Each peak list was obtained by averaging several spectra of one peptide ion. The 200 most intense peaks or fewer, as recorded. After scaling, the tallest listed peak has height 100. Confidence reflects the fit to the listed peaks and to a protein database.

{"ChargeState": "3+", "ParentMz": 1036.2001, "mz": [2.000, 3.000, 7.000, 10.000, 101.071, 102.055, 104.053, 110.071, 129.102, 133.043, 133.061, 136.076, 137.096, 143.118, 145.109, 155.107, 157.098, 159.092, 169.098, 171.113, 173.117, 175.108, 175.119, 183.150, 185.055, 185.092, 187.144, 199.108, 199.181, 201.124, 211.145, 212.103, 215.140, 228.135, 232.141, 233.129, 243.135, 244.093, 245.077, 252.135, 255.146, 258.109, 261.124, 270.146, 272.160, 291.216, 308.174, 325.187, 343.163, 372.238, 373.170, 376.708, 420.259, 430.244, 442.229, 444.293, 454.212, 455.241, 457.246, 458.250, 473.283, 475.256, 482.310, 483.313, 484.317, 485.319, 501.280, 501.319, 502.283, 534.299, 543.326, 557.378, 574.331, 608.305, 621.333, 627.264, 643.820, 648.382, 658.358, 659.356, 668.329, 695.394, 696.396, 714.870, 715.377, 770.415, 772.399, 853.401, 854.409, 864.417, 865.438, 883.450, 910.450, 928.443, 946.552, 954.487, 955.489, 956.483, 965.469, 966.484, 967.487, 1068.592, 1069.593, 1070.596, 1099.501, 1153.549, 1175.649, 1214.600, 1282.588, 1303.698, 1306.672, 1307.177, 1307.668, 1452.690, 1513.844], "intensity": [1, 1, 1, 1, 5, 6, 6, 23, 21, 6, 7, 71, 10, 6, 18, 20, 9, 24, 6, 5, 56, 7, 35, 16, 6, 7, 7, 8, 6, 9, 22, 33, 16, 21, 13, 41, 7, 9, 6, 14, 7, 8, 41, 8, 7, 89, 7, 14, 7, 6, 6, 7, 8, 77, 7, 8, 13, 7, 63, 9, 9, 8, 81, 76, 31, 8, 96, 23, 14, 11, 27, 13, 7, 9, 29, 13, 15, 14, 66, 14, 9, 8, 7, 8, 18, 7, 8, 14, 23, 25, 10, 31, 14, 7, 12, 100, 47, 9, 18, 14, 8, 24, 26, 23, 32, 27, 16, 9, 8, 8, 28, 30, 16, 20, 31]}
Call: [+144.1021]-NLEPGPMAPYLTLIGIESTTNESNEK[+144.1021]
How sure: 99%
Modified residues: an iTRAQ 4-plex tag on the N-terminus and an iTRAQ 4-plex tag on K26; Formula: C130[13C]6H220N32[15N]2O46S; Share of listed intensity explained: 32%; Bonds covered: 14 of 25; Order not shown by the fragments: N1-L2, P4-M7, P9-Y10, L11-I14, G15-I16, S18-T19, N21-E22
Peak assignments: 102.06 -> imm E, 104.05 -> imm M, 136.08 -> imm Y, 145.11 -> cleaved tag, 252.14 -> internal PGP, 291.22 -> y1, 372.24 -> b2, 420.26 -> y2, 454.21 -> internal PGPMA, 473.28 -> a3, 475.26 -> internal PYLT, 501.28 -> b3, 502.28 -> b3 iso1, 534.30 -> y3, 621.33 -> y4, 864.42 -> y6, 865.44 -> b7-H2O, 883.45 -> b7, 954.49 -> b8, 955.49 -> b8 iso1, 956.48 -> b8 iso2, 965.47 -> y7, 966.48 -> y7 iso1, 967.49 -> y7 iso2, 1153.55 -> y9, 1214.60 -> b10, 1282.59 -> y10, 1452.69 -> y12

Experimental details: Sampled organism(s): Plasmodium falciparum. MS/MS fragmentation: HCD.